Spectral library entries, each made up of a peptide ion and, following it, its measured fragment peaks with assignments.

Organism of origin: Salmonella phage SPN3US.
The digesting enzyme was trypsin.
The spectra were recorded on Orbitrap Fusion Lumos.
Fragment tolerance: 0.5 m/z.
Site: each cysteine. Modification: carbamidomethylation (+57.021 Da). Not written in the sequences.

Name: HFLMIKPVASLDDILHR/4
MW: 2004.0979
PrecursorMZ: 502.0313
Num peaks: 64
110.18 40 immonium H
120.12 28 immonium F
129.17 60
130.12 13
143.16 50 b2 2+
147.13 17
157.00 13
159.10 15
169.19 38
171.16 21
173.24 13
175.15 38 y1
183.19 15
185.20 14
187.15 14
197.21 22
199.20 20
201.23 21
212.27 22
213.24 15
215.19 11
217.14 13
227.13 13
240.20 19
242.17 11
245.16 21
257.15 23 a2
268.20 15
274.22 11
275.20 15
285.18 36 b2
294.20 16 y2-H2O
295.21 14
312.17 34 y2
327.22 14 y5 2+
355.18 18
356.19 11
371.19 12
373.19 12
380.26 20
389.24 20
398.23 26 b3
403.14 15
416.67 100
417.36 13
425.25 52 y3
426.22 14 y3 isotope
431.28 12
438.24 16
474.20 16
484.22 43
485.25 21
520.29 15 y9 2+ or y4-H2O
529.23 31 b4
538.34 21 y4
634.37 16
642.27 15 b5
650.29 16
653.25 16 y5
734.40 15 b13 2+
735.36 20
763.39 23
768.36 22 y6
832.48 28
Reliability: 0.99